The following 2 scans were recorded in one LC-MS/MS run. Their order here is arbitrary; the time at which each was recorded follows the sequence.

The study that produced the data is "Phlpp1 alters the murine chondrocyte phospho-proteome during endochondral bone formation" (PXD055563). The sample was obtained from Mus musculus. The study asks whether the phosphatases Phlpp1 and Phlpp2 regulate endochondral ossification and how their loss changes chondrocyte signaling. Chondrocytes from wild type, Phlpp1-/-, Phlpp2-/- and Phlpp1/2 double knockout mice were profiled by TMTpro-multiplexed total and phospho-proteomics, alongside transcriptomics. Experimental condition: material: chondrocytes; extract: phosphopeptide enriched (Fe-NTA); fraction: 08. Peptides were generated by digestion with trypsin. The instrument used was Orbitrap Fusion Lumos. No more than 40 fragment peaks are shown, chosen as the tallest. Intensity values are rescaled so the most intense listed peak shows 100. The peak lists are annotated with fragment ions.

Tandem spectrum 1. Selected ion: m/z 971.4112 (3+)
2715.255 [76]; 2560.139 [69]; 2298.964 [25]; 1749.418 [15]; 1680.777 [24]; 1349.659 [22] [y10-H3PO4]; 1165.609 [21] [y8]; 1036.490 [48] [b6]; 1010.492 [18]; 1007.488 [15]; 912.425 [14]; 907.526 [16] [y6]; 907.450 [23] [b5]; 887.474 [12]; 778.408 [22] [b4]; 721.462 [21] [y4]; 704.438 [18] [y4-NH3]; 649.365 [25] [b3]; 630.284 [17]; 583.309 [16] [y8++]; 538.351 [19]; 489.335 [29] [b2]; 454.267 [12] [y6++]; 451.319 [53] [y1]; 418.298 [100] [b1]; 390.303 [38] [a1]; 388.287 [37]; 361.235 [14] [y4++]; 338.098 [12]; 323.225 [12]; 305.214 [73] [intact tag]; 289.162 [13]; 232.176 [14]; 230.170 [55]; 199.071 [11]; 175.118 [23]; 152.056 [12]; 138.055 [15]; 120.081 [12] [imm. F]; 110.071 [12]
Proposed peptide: [+304.2071]-IAC[+57.0215]EEEFS[+79.9663]DS[+79.9663]DEEGEGGRK[+304.2071] (prob. 99%)
Recorded at 67.2 min

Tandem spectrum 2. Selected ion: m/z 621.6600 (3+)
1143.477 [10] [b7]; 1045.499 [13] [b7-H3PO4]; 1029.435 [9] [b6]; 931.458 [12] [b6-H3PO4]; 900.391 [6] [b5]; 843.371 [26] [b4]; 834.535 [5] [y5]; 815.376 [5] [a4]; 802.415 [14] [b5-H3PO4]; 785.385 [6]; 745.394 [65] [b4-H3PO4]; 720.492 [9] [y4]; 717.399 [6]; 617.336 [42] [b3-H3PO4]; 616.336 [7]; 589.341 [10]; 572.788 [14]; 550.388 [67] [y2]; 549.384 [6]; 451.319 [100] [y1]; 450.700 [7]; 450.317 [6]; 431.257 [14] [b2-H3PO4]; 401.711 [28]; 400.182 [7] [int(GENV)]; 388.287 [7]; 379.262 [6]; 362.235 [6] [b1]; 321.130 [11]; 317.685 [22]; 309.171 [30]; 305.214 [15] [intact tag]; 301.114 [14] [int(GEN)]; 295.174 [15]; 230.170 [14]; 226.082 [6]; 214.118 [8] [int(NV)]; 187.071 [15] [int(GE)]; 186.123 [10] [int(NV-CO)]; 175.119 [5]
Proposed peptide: [+304.2071]-GS[+79.9663]WQGENVAVK[+304.2071] (prob. 99%)
Recorded at 74.9 min